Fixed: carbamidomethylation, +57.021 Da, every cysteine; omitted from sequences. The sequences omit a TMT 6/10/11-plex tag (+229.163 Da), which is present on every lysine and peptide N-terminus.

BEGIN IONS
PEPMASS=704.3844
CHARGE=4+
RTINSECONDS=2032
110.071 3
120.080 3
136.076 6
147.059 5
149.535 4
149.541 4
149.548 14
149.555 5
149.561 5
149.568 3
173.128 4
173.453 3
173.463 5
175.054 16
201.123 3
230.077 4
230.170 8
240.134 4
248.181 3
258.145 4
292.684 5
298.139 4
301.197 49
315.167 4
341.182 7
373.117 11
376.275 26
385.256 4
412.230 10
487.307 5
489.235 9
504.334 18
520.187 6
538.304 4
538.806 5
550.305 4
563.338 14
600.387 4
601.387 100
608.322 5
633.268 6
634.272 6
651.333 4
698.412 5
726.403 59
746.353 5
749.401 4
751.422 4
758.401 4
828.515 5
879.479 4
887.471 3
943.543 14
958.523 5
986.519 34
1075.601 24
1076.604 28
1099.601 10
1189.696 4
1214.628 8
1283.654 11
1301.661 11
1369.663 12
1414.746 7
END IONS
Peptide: LGYYPYIDSITGVTVN(+0.98)GGIPQK
Conf.: 0.90
Other possibilities: n/a
Mods: deamidation on N16
Molecular formula: C125[13C]8H206N26[15N]2O38
Precursor error: -6.1 ppm
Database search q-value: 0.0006
From protein: Hyaluronidase PH-20 (SPAM1, P38567)
Residues: 96-117
Organism: Homo sapiens
Observed mass: 2813.508 Da
Stretches of unproven order: L1-Y3, P5-Y6, T11-V15, G17-I19
Peak assignments: {"136.076": "immonium Y", "173.128": "internal-SI-28", "201.123": "internal-SI", "230.077": "internal-N(+0.98)GG", "230.170": "whole tag", "240.134": "internal-TGV-18", "258.145": "internal-TGV", "292.684": "y3-17^2", "301.197": "y3^2", "376.275": "y1", "487.307": "y2-17", "489.235": "internal-PYID", "504.334": "y2", "563.338": "b3", "601.387": "y3", "698.412": "a4", "726.403": "b4", "828.515": "y6", "943.543": "y7", "958.523": "a6", "986.519": "b6", "1099.601": "b7", "1214.628": "b8", "1283.654": "b9-18", "1301.661": "b9", "1414.746": "b10"}

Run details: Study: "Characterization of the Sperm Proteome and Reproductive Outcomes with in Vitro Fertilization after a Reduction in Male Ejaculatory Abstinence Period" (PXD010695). The sample is from Homo sapiens. Sample details: material: sperm from semen; clinical group: normal. The enzyme used for digestion was trypsin. For these measurements the instrument was Orbitrap Fusion and fragmentation was done by HCD.